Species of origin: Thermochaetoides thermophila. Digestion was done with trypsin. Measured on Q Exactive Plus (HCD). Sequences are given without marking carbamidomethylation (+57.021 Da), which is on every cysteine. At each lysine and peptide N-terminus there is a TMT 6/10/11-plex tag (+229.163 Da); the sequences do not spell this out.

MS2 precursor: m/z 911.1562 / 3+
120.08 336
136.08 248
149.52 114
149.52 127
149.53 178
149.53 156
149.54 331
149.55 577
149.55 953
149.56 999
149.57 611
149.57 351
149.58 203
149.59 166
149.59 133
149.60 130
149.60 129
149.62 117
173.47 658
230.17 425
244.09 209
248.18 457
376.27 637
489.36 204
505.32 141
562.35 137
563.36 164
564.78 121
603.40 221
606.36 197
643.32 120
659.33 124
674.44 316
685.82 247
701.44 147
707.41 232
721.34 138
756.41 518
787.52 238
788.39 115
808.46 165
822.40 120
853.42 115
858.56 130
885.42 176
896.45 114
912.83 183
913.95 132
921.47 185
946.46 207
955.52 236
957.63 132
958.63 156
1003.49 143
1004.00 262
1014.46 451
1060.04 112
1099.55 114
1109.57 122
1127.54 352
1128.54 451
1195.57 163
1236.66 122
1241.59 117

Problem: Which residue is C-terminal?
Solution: Lysine [K].

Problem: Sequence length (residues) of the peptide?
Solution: 20 residues long.

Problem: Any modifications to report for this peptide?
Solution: Nope.

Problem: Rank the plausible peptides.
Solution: DVDYYEINEAFSVVALANIK
Posterior probability: 0.99

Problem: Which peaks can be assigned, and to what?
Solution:
376.27 → y1
1128.54 → b7 13C
1014.46 → b6
230.17 → intact tag
1127.54 → b7
120.08 → imm. F
674.44 → y4
136.08 → imm. Y
787.52 → y5
603.40 → y3
489.36 → y2
885.42 → b5
563.36 → y9-H2O 2+
958.63 → y7 13C
957.63 → y7
858.56 → y6
1241.59 → b8
1099.55 → a7

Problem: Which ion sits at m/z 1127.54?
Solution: m/z 1127.54 corresponds to b7, i.e. the first 7 residues (DVDYYEI), charge 1+.

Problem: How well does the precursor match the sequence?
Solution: The calculated m/z is 911.1580, so the error is -2.0 ppm.

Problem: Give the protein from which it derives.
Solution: acetyl-CoA C-acetyltransferase (CTHT_0054890, G0SBV1, Chaetomium thermophilum), residues 314 to 333.